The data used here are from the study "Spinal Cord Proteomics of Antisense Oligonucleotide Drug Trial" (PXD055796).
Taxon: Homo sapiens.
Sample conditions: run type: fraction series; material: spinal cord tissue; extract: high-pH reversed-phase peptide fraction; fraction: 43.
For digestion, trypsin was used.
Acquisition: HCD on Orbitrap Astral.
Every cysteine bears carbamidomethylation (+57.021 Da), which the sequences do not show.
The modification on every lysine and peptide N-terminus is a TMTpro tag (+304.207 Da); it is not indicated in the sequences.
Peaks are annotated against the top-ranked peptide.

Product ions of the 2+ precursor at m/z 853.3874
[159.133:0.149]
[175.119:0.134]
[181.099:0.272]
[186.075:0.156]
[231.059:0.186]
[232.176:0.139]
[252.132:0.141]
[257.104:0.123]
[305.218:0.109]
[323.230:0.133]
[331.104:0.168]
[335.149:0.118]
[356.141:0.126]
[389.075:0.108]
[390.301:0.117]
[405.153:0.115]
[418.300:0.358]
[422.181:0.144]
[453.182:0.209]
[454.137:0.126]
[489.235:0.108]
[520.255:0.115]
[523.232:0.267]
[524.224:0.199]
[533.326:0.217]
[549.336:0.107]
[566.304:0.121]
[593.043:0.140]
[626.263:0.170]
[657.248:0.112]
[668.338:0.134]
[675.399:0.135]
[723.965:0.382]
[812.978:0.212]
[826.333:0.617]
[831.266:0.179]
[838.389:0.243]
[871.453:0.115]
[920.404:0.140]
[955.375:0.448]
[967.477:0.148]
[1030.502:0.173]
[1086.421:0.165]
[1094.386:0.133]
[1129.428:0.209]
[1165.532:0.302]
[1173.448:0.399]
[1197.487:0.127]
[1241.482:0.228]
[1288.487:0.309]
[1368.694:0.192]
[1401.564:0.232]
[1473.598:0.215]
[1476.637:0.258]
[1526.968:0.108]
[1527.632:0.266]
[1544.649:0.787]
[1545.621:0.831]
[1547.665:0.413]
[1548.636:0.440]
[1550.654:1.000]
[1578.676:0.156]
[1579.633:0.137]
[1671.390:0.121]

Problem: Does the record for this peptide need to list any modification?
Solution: Modifications to report: none.

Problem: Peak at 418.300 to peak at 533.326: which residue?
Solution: That is a gap of 115.026, so it matches aspartate (D) (residue mass 115.027).

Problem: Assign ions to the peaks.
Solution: y1 +R at 175.119, y2 +C at 335.149, y3 +S at 422.181, y4 +T at 523.232, y7 +SSE at 826.333, y8 +E at 955.375, y9 +M at 1086.421, y10 +S at 1173.448, y11 +D at 1288.487, b1 +L at 418.300, b2 +D at 533.326, b6 at 967.477, y3-NH3 at 405.153, b8-H2O at 1165.532, a1 at 390.301

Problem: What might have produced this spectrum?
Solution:
1. LDSMESSETSCR, very high, 99%

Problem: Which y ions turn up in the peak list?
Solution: y1, y2, y3, y4, y7, y8, y9, y10 and y11.

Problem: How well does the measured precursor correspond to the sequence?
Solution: The computed m/z is 853.3882; the error is therefore -1.0 ppm.

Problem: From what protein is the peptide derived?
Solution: 5'-AMP-activated protein kinase subunit beta-2 (PRKAB2, O43741), residues 168 to 179.

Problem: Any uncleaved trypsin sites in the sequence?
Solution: Count: 0.